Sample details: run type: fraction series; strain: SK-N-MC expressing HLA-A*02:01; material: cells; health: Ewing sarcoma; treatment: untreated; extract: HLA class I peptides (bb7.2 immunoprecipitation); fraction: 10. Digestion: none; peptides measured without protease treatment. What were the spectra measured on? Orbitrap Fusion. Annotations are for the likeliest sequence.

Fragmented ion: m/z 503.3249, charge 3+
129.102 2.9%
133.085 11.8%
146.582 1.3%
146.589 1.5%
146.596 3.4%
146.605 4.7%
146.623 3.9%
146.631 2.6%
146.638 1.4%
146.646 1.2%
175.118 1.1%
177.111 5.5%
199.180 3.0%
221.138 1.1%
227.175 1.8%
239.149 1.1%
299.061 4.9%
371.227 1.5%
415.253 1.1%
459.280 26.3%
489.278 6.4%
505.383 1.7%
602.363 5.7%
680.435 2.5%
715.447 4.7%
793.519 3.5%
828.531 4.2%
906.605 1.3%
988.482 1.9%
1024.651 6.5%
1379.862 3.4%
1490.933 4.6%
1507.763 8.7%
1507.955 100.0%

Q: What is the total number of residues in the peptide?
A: Length: 13 residues.

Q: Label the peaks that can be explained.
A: 175.12 is y_1 +R, 489.28 is y_4 +GKE, 602.36 is y_5 +L, 715.45 is y_6 +L, 828.53 is y_7 +L, 1024.65 is y_9 +PV, 1379.86 is y_12 +LLE, 680.44 is b_6, 793.52 is b_7 +L, 906.61 is b_8 +L, 1507.96 is precursor

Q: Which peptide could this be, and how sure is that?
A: KLLEPVLLLGKER, confident, 99%

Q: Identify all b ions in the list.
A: b6, b7 and b8.

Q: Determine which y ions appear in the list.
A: y1, y4, y5, y6, y7, y9 and y12.

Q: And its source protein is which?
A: Small ribosomal subunit protein uS9 (RPS16, P62249), residues 50 to 62.